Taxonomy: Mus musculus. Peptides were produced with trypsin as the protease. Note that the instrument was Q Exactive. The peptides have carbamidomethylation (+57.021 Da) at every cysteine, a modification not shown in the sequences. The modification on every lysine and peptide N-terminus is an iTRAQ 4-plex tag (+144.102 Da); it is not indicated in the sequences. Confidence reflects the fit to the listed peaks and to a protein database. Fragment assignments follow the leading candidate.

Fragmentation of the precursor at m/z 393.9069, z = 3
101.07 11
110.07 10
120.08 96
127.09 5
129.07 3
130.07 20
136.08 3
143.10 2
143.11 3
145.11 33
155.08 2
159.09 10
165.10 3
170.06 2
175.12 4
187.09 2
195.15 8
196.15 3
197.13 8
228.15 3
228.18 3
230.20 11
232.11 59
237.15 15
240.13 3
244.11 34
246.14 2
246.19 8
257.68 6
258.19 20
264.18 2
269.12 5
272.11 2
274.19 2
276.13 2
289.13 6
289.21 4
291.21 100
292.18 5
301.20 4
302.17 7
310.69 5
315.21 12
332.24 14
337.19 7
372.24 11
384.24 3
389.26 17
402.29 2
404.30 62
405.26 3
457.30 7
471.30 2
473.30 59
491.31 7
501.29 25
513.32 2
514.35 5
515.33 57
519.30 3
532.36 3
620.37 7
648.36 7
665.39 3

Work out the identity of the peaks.
  101.07 Imm-Q
  120.08 Imm-F
  145.11 cleaved tag
  159.09 Imm-W
  230.20 a1
  258.19 b1
  274.19 y1-NH3
  276.13 int. FQ
  291.21 y1
  315.21 b2
  404.30 y2
  473.30 a3
  501.29 b3
  514.35 y3-H2O
  515.33 y3-NH3
  532.36 y3
  620.37 a4
  648.36 b4

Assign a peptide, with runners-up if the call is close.
IGWFQLK
Chance of being right: 99%

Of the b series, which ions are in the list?
b1, b2, b3 and b4.

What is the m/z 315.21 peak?
The ion observed at m/z 315.21 is b2. It represents the first 2 residues (IG), charge 1+.